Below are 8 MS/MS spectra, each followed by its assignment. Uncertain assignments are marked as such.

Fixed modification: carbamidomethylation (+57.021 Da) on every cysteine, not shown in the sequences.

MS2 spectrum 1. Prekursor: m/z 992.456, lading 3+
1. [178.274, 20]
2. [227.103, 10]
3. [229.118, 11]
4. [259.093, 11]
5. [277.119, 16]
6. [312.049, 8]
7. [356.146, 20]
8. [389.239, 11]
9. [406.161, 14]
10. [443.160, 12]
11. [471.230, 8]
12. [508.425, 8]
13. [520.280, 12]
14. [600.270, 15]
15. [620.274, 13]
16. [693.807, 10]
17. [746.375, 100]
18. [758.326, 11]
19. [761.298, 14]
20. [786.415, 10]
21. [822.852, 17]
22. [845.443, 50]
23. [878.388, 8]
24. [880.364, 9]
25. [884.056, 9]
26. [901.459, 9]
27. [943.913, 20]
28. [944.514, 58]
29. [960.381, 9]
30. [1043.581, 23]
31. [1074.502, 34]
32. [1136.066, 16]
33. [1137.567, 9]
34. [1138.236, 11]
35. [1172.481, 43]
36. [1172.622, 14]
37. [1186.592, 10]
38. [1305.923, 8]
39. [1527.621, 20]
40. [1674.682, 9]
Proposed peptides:
1) (ac)-MDPGIANHT(ph)LPEEFEEVVVPEMLEK, probability 99%
Matched intensity: 72% | Bond coverage: 12 of 24
Explained peaks: y3+ +LEK = 389.239 | y4+ +M = 520.280 | y6+ +PE = 746.375 | y7+ +V = 845.443 | y8+ +V = 944.514 | y9+ +V = 1043.581 | y10+ +E = 1172.622 | b4+ = 443.160 | b8+ = 878.388 | b10+ +T(ph)L = 1172.481 | b13+ +PEE = 1527.621 | b14+ +F = 1674.682 | b10-H3PO4+ = 1074.502 | PE internal = 227.103 | EV internal = 229.118 | EE internal = 259.093 | EF internal = 277.119 | PEE internal = 356.146 | EEF internal = 406.161 | PEML internal = 471.230 | PEMLE internal = 600.270 | PEEFEE internal = 761.298

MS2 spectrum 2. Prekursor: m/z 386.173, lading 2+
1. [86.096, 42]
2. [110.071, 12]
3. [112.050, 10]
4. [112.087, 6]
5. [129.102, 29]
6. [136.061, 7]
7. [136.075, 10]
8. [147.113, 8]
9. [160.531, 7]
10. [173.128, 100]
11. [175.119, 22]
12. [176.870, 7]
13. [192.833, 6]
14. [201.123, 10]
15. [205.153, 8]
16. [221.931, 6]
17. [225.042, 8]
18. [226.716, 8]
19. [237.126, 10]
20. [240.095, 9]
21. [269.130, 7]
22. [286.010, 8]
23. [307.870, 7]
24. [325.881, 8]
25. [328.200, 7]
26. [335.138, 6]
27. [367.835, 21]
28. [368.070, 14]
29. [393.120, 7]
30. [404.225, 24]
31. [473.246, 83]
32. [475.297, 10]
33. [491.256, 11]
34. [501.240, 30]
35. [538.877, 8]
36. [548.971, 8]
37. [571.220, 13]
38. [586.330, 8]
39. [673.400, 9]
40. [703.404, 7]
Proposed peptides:
1) SLS(ph)GTAR, probability 99%
Matched intensity: 51% | Bond coverage: 3 of 6
Explained peaks: y1+ +R = 175.119 | y4+ +GTA = 404.225 | y5+ +S(ph) = 571.220 | b2+ +SL = 201.123 | y5-H3PO4+ = 473.246 | y5-H3PO4++ = 237.126 | y6-H3PO4+ = 586.330 | a2+ = 173.128 | immonium L/I = 86.096 | immonium R-NH3 = 112.087

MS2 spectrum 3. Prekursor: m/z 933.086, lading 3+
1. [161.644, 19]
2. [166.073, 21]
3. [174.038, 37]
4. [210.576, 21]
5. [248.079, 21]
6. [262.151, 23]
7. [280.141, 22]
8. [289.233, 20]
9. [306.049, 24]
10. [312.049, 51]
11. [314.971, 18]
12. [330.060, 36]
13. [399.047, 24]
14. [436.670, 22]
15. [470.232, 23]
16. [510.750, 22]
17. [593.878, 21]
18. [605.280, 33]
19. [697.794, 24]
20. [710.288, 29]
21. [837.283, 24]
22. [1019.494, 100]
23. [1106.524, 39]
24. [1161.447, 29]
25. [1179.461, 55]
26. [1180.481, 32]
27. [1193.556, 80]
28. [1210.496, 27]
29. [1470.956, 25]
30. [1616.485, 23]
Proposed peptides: no confident match

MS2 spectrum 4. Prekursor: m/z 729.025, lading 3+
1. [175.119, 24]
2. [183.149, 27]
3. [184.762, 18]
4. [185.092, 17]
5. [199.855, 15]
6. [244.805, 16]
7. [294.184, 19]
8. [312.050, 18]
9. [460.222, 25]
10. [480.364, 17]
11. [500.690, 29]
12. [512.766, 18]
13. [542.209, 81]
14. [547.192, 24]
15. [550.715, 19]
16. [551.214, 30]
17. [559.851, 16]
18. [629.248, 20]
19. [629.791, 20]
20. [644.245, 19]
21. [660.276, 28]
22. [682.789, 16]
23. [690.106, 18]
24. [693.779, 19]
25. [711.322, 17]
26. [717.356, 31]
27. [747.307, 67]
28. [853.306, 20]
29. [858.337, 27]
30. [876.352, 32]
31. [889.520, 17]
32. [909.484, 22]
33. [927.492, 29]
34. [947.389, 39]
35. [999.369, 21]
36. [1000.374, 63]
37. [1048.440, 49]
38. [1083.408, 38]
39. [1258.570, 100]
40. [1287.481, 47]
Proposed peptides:
1) EKPSFQPLPLTAESLEY(ph)R, probability 99%
Matched intensity: 46% | Bond coverage: 9 of 17
Explained peaks: y1+ +R = 175.119 | y3+ +EY(ph) = 547.192 | y4+ +L = 660.276 | y5+ +S = 747.307 | y6+ +E = 876.352 | y7+ +A = 947.389 | y8+ +T = 1048.440 | y10+ +PL = 1258.570 | y10++ = 629.791 | b6+ = 717.356 | b8+ +PL = 927.492 | y6-H2O+ = 858.337 | b8-H2O+ = 909.484 | PS internal = 185.092 | PSFQ internal = 460.222

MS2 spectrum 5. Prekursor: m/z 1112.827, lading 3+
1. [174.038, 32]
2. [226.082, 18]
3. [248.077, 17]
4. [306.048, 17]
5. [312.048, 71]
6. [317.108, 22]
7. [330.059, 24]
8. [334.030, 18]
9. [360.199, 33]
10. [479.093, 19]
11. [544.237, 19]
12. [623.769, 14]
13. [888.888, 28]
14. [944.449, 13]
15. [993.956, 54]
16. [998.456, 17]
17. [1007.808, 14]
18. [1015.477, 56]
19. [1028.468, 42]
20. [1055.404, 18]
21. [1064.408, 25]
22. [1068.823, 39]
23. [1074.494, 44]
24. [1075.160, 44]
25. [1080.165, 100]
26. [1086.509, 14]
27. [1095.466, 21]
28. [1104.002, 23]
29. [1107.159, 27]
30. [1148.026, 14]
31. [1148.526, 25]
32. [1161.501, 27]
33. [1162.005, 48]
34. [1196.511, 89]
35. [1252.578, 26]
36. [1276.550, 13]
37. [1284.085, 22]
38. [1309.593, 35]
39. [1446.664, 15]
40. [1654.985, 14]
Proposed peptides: no confident match

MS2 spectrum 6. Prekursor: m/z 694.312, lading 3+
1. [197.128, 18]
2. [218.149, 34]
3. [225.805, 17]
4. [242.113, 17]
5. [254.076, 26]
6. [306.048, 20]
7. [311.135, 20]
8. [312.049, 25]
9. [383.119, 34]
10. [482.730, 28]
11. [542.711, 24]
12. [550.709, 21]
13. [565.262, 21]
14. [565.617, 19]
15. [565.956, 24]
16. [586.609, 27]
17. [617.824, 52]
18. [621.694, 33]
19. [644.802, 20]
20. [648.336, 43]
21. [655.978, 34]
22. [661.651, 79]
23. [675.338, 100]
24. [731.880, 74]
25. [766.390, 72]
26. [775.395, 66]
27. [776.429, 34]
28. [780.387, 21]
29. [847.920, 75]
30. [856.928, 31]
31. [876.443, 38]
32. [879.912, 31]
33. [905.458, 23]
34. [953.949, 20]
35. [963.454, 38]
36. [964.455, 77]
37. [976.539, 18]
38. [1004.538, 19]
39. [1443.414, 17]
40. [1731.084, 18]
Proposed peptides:
1) S(ph)SNYSLDGSNSLKADLMAK, probability 45%
2) SSNYS(ph)LDGSNSLKADLMAK, probability 30%
3) SS(ph)NYSLDGSNSLKADLMAK, probability 25%
Too few site-determining ions to place the modification firmly.
Explained peaks, taking the likeliest candidate: y2+ +AK = 218.149 | y6+ = 648.336 | y7+ +K = 776.429 | y9+ +SL = 976.539 | y12++ +GSN = 617.824 | y13++ +D = 675.338 | y14++ +L = 731.880 | y15++ +S = 775.395 | y16++ +Y = 856.928 | y15-H2O++ = 766.390 | y16-H2O++ = 847.920 | precursor-H3PO4+++ = 661.651

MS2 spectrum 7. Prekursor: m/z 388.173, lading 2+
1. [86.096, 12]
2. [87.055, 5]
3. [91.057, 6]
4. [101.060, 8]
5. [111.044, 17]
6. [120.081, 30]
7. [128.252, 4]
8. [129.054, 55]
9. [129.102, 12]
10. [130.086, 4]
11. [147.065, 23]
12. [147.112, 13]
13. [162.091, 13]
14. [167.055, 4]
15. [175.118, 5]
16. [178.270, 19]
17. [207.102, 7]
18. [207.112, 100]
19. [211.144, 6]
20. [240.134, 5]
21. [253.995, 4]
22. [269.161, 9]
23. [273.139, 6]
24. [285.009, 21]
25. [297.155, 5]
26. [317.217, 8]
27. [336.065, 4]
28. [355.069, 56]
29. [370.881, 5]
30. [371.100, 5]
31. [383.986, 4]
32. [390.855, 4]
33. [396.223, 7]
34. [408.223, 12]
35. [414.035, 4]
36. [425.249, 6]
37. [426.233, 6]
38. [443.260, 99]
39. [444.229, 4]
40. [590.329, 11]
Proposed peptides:
1) SFGS(ph)GLK, probability 90%
2) S(ph)FGSGLK, probability 10%
Too few site-determining ions to place the modification firmly.
Matched intensity: 46% | Bond coverage: 2 of 6
Explained peaks, taking the likeliest candidate: y1+ +K = 147.112 | y3+ +GL = 317.217 | y1-H2O+ = 129.102 | y1-NH3+ = 130.086 | y5-H3PO4+ = 443.260 | y6-H3PO4+ = 590.329 | a2+ = 207.112 | immonium L/I = 86.096 | immonium F = 120.081

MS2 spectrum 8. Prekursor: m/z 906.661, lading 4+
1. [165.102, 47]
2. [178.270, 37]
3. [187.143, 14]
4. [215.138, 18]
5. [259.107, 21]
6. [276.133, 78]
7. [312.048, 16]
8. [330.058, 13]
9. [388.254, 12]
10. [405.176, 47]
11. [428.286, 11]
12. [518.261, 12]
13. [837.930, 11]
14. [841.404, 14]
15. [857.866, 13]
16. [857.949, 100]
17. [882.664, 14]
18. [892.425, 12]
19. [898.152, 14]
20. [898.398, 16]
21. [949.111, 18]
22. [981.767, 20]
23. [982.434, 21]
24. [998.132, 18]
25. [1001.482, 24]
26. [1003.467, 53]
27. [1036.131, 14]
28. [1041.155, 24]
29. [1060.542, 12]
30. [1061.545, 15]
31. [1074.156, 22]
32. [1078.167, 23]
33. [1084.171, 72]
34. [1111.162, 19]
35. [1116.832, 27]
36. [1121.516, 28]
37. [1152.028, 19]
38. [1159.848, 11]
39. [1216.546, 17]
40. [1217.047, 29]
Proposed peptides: no reliable match

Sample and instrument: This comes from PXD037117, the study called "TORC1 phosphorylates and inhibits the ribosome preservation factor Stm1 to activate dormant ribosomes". Species listed for the study: Saccharomyces cerevisiae and Homo sapiens. Spectra from Orbitrap Fusion Lumos.